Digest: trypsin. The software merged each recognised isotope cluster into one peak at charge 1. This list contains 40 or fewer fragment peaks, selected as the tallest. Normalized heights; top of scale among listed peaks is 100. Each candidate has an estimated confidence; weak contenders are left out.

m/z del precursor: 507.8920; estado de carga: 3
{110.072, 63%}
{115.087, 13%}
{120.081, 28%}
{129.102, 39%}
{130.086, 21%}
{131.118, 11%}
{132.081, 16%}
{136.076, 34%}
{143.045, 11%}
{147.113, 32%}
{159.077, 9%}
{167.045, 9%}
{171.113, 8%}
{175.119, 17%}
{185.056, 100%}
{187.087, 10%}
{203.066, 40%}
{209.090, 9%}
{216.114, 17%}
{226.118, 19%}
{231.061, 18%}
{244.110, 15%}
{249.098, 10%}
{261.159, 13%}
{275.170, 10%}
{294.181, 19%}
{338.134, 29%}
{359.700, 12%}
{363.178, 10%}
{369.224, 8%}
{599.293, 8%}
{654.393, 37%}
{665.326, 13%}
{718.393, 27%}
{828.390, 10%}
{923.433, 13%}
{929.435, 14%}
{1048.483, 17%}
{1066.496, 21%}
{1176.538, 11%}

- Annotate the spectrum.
  147.113	y1
294.181	y2
665.326	y5
828.390	y6
929.435	y7
1066.496	y8
231.061	b2
129.102	y1-H2O
130.086	y1-NH3
1048.483	y8-H2O
1176.538	y9-H2O
203.066	a2
226.118	internal-PQ
363.178	internal-PQH
110.072	Imm-H
120.081	Imm-F
136.076	Imm-Y

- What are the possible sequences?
    DDPQHTYNEQFK, 0.99

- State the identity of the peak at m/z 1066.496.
  The peak at m/z 1066.496 is assigned to y8, which represents the last 8 residues (HTYNEQFK), charge 1+.